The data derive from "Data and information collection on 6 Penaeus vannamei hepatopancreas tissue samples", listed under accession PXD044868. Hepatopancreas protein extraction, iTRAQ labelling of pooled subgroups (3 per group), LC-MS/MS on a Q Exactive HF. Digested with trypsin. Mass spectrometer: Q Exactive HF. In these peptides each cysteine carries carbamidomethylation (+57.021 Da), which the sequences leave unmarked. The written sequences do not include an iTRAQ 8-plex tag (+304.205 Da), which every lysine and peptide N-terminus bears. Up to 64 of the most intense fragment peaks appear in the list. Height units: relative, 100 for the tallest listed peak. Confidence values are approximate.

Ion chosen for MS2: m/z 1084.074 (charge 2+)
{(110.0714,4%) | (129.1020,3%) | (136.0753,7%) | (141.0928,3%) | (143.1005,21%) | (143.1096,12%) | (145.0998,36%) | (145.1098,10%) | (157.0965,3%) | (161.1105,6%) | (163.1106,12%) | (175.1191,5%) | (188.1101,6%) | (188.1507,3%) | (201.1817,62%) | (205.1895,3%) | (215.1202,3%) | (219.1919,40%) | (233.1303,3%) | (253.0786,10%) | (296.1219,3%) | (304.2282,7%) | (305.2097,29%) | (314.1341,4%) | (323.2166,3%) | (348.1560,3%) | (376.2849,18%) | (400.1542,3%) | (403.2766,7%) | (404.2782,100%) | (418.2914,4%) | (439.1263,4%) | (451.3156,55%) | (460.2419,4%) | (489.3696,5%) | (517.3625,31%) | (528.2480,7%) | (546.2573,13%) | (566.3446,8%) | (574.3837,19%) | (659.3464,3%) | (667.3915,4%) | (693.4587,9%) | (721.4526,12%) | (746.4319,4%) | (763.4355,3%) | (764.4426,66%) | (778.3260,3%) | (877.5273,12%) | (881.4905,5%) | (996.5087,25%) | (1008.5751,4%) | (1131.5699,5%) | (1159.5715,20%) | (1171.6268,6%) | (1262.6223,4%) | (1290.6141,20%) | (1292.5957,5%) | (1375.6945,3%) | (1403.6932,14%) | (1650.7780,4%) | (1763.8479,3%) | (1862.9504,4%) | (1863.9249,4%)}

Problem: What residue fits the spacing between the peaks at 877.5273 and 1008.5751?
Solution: They sit 131.0478 apart, and that matches methionine (M) (residue mass 131.0405).

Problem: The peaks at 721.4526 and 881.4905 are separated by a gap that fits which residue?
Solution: The spacing of 160.0379 matches cysteine (C) with carbamidomethylation, whose residue mass is 160.0306.

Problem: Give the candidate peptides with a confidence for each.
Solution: VLGFCDYMLPTDK, probability 0.99

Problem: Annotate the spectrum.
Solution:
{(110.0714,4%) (none) | (129.1020,3%) (none) | (136.0753,7%) (Y immonium) | (141.0928,3%) (none) | (143.1005,21%) (none) | (143.1096,12%) (none) | (145.0998,36%) (none) | (145.1098,10%) (none) | (157.0965,3%) (none) | (161.1105,6%) (none) | (163.1106,12%) (none) | (175.1191,5%) (none) | (188.1101,6%) (none) | (188.1507,3%) (none) | (201.1817,62%) (none) | (205.1895,3%) (none) | (215.1202,3%) (none) | (219.1919,40%) (none) | (233.1303,3%) (none) | (253.0786,10%) (none) | (296.1219,3%) (int. PTD-H2O) | (304.2282,7%) (none) | (305.2097,29%) (whole tag) | (314.1341,4%) (int. PTD) | (323.2166,3%) (none) | (348.1560,3%) (none) | (376.2849,18%) (a1+) | (400.1542,3%) (none) | (403.2766,7%) (none) | (404.2782,100%) (b1+) | (418.2914,4%) (none) | (439.1263,4%) (int. CDY) | (451.3156,55%) (y1+) | (460.2419,4%) (none) | (489.3696,5%) (a2+) | (517.3625,31%) (b2+) | (528.2480,7%) (none) | (546.2573,13%) (none) | (566.3446,8%) (y2+) | (574.3837,19%) (b3+) | (659.3464,3%) (none) | (667.3915,4%) (y3+) | (693.4587,9%) (a4+) | (721.4526,12%) (b4+) | (746.4319,4%) (y4-H2O+) | (763.4355,3%) (none) | (764.4426,66%) (y4+) | (778.3260,3%) (none) | (877.5273,12%) (y5+) | (881.4905,5%) (b5+) | (996.5087,25%) (b6+) | (1008.5751,4%) (y6+) | (1131.5699,5%) (a7+) | (1159.5715,20%) (b7+) | (1171.6268,6%) (y7+) | (1262.6223,4%) (a8+) | (1290.6141,20%) (b8+) | (1292.5957,5%) (none) | (1375.6945,3%) (a9+) | (1403.6932,14%) (b9+) | (1650.7780,4%) (y11+) | (1763.8479,3%) (y12+) | (1862.9504,4%) (none) | (1863.9249,4%) (none)}

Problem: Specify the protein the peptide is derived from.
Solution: Na(+)/K(+)-exchanging ATPase (C7M84_013239, A0A423SWH3), residues 742 to 754; the same sequence is also encoded elsewhere (other genes: 8).

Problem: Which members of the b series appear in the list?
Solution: b1, b2, b3, b4, b5, b6, b7, b8 and b9.